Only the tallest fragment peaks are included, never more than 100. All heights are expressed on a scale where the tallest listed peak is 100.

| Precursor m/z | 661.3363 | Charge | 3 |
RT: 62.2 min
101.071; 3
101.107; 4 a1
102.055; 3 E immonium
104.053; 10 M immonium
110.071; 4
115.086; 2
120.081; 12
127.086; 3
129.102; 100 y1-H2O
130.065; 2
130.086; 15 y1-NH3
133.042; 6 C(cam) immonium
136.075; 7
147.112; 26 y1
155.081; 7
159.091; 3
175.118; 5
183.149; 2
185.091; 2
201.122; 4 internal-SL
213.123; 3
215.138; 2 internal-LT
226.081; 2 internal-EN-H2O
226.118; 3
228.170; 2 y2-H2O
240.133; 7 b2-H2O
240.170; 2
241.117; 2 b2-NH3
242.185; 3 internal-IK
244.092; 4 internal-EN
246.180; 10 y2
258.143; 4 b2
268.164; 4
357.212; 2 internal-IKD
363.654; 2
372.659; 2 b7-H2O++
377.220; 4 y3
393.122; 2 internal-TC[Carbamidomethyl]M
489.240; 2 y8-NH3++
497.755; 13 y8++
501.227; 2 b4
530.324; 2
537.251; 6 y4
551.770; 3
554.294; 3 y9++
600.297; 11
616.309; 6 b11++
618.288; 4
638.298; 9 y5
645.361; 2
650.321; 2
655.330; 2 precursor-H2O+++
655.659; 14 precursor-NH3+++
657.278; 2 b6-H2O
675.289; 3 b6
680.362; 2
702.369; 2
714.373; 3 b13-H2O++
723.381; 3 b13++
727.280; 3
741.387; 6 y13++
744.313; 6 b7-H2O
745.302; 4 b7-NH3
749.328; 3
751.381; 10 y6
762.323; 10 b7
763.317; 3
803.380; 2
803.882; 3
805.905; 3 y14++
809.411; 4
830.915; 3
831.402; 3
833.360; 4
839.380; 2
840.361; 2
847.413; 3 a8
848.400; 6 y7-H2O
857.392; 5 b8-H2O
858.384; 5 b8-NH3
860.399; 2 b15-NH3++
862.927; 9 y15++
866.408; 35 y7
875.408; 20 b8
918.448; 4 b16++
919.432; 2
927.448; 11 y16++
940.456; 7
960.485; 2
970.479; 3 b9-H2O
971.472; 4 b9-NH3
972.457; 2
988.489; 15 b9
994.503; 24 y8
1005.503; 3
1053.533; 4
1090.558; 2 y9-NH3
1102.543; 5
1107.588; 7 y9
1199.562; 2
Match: KENESSSLIKDLTC[Carbamidomethyl]MVK (0.99)
Mods: carbamidomethylation on C14
Monoisotopic mass: 1980.9860 Da
Explained intensity: 76%
Cleavages seen: 15 of 16
Protein: Leucine-rich repeat and coiled-coil domain-containing protein 1 (LRRCC1, Q9C099)
Location: 681-697
Species: Homo sapiens
Measured neutral mass: 1980.987 Da
Stretches of unproven order: none

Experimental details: Material from Homo sapiens was analysed. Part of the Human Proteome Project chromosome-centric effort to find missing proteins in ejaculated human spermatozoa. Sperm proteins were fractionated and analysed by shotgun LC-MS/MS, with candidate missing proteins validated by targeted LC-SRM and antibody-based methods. Experimental condition: material: ejaculated spermatozoa. Digest: trypsin. Fragment ions were generated by HCD.